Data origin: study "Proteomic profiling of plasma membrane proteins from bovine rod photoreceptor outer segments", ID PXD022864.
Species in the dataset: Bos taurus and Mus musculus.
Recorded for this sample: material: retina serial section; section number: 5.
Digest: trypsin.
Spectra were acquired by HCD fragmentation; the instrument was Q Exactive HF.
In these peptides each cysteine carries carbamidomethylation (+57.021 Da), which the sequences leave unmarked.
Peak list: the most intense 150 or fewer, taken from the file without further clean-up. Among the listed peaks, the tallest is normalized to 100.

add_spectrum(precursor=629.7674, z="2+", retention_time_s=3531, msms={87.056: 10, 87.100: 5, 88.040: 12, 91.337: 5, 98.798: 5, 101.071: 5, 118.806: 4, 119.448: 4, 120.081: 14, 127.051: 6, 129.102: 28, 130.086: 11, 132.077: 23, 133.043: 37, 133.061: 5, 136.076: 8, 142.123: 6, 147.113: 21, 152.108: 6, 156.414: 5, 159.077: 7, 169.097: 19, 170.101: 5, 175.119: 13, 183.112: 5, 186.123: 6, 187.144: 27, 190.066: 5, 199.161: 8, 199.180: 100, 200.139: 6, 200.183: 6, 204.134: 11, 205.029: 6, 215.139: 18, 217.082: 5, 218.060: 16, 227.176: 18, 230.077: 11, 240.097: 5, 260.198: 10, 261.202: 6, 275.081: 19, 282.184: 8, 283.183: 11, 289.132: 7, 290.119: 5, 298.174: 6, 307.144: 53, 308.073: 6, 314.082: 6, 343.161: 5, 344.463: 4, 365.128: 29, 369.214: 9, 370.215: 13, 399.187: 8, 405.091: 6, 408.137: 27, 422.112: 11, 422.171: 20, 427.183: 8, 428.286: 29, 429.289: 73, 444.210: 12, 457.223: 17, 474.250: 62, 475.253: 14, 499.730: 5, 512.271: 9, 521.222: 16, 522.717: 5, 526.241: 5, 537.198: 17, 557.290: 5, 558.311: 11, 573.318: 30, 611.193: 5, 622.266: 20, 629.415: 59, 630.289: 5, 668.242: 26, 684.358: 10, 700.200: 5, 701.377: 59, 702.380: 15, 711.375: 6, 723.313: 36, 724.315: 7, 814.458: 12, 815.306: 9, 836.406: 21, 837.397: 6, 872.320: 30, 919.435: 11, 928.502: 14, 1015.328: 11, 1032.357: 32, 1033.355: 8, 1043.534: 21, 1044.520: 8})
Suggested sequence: LICGFMDDCK
Confidence: secure
Molecular formula: C52H83N13O17S3
Monoisotopic mass: 1257.5192 Da
Explained intensity: 30%
Cleavages seen: 7 of 9
Measured neutral mass: 1257.520 Da
Stretches of unproven order: C3-G4
Peaks accounted for: imm. D = 88.040; imm. F = 120.081; y1-H2O = 129.102; y1-NH3 = 130.086; imm. C(cam) = 133.043; y1 = 147.113; a2 = 199.180; a2 13C = 200.183; b2 = 227.176; y2-H2O = 289.132; y2-NH3 = 290.119; y2 = 307.144; int(CGF) = 365.128; y3 = 422.171; y4 = 537.198; y5 = 668.242; y6 = 815.306; y8-NH3 = 1015.328; y8 = 1032.357; y8 13C = 1033.355